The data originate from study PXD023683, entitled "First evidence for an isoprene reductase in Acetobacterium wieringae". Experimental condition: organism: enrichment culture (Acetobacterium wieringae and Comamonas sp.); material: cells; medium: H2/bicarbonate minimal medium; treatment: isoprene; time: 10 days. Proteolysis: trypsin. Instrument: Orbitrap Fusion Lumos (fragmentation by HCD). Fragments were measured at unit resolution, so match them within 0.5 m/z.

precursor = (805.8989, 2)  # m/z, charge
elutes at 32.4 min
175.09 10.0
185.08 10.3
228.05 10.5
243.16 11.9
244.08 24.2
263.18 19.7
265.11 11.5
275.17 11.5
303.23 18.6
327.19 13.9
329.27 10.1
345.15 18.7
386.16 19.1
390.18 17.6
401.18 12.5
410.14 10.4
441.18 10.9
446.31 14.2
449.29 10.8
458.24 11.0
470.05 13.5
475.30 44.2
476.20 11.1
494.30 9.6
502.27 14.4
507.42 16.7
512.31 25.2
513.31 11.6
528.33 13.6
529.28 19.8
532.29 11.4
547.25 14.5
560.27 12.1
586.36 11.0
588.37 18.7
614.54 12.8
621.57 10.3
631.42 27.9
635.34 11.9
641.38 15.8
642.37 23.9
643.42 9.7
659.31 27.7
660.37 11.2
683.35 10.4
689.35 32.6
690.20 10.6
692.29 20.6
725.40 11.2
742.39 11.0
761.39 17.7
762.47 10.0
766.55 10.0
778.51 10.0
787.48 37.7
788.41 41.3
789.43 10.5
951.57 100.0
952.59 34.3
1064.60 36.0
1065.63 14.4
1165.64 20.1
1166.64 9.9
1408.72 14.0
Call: TTNETIFN[Deamidated]TIAEQK (prob. 0.98)
Modified residues: deamidation on N8 | Chemical formula: C69H111N17O27 | Monoisotopic mass: 1609.7835 Da | Explained intensity: 41% | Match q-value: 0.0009
Assigned peaks:
175.09: a2
185.08: b2-H2O
275.17: y2
446.31: b4
458.24: y4-NH3
475.30: y4
476.20: y4 M+1
529.28: b5-H2O
547.25: b5
588.37: y5
642.37: b6-H2O
660.37: b6
689.35: y6
690.20: y6 M+1
951.57: y8
952.59: y8 M+1
1064.60: y9
1065.63: y9 M+1
1165.64: y10
1166.64: y10 M+1
1408.72: y12